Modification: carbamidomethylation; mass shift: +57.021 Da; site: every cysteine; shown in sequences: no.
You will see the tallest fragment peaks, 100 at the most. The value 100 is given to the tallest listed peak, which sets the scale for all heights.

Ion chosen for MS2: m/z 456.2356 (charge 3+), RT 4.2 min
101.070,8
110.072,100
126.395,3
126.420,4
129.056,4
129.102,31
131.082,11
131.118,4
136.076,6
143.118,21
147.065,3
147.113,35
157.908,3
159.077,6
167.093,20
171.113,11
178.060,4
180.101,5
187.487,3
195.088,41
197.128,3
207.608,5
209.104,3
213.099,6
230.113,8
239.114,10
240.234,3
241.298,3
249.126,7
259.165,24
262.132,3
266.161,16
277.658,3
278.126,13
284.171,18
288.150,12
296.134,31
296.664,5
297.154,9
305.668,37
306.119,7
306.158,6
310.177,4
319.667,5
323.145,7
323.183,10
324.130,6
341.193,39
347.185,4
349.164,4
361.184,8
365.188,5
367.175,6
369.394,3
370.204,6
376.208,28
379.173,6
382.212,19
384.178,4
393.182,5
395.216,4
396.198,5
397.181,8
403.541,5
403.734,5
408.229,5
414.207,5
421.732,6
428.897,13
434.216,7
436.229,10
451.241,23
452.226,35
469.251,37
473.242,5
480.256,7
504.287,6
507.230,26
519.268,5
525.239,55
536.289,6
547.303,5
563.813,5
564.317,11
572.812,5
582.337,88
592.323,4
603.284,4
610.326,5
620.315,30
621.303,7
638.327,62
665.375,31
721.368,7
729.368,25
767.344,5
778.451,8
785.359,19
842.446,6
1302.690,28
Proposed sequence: TGHTQLM(+15.99)LQGHK
P(correct): 0.99
Modifications: oxidation on M7
Monoisotopic mass: 1365.6823 Da
Error: +1.9 ppm
Share of listed intensity explained: 70%
Bonds covered: 10 of 11
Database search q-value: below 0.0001
Protein match: Transcriptional repressor Tup1 N-terminal domain-containing protein (SMACR_07111, A0A8S8ZQ94)
Residues: 559-570
Precursor neutral mass: 1365.685 Da
Assigned peaks: 101.070 -> imm(Q), 110.072 -> imm(H), 129.102 -> y1-H2O, 131.082 -> a2, 147.113 -> y1, 159.077 -> b2, 167.093 -> int(GH-CO), 195.088 -> int(GH), 230.113 -> int(TQ), 239.114 -> int(HT), 266.161 -> y2-H2O, 278.126 -> b3-H2O, 284.171 -> y2, 296.134 -> b3, 319.667 -> b6 2+, 323.145 -> int(QGH), 323.183 -> y3-H2O, 341.193 -> y3, 349.164 -> int(HTQ-H2O), 365.188 -> y6 2+, 367.175 -> int(HTQ), 379.173 -> b4-H2O, 384.178 -> b7-H2O 2+, 393.182 -> b7 2+, 397.181 -> b4, 403.541 -> y10 3+, 421.732 -> y7 2+, 436.229 -> int(LQGH), 451.241 -> y4-H2O, 452.226 -> y4-NH3, 469.251 -> y4, 480.256 -> int(HTQL), 504.287 -> y9-CH4SO 2+, 507.230 -> b5-H2O, 525.239 -> b5, 536.289 -> y9 2+, 582.337 -> y5, 610.326 -> a6, 620.315 -> b6-H2O, 621.303 -> b6-NH3, 638.327 -> b6, 665.375 -> y6-CH4SO, 729.368 -> y6, 767.344 -> b7-H2O, 778.451 -> y7-CH4SO, 785.359 -> b7, 842.446 -> y7

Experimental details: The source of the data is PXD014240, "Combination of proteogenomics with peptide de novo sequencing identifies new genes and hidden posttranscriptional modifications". Sample source (organism): Sordaria macrospora. Sample conditions: strain: R19027 (wild type); genotype: wild type; genome: PRJNA391581; material: mycelium; time: 7 days; medium: BMM liquid medium; method: trypsin digestion, pH 8. Protease: trypsin.